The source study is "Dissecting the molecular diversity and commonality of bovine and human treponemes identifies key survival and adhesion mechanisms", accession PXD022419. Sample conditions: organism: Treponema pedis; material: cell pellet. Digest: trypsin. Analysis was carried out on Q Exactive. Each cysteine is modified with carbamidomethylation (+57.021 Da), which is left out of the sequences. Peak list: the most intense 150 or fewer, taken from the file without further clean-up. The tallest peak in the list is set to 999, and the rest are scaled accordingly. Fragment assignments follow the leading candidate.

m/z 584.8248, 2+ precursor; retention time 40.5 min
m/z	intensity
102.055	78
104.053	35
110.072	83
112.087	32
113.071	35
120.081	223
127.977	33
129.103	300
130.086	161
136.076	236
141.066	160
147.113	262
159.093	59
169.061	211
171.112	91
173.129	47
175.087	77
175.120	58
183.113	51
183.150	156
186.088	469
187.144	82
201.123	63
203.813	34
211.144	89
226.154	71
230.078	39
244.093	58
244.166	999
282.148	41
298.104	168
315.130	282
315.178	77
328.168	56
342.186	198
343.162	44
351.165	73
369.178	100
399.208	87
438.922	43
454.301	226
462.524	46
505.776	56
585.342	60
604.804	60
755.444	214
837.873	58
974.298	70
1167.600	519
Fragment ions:
y_1 +K	147.113
y_2 +P	244.166
y_4 +PI	454.301
y_7 +AVM	755.444
b_2 +AN	186.088
b_3 +E	315.130
y_1-H2O	129.103
y_1-NH3	130.086
y_2-H2O	226.154
b_2-NH3	169.061
b_3-NH3	298.104
VA internal	171.112
PI-CO internal	183.150
PI internal	211.144
NE internal	244.093
VMP internal	328.168
MPI internal	342.186
NEV internal	343.162
AVMP internal	399.208
Imm-E	102.055
Imm-M	104.053
Proposed peptide: ANEVAVMPIPK
Est. probability: 99%
Close rivals: n/a
Theoretical neutral mass: 1167.6322 Da
Precursor mass error: +2.5 ppm
Matched intensity: 63%
Backbone bonds with an ion: 6 of 10
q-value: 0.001
Protein: CpXC domain-containing protein (TPE_1205, S5ZU52)
Protein positions: 168-178
Measured neutral mass: 1167.635 Da
Stretches of unproven order: A1-N2, A5-M7, P8-I9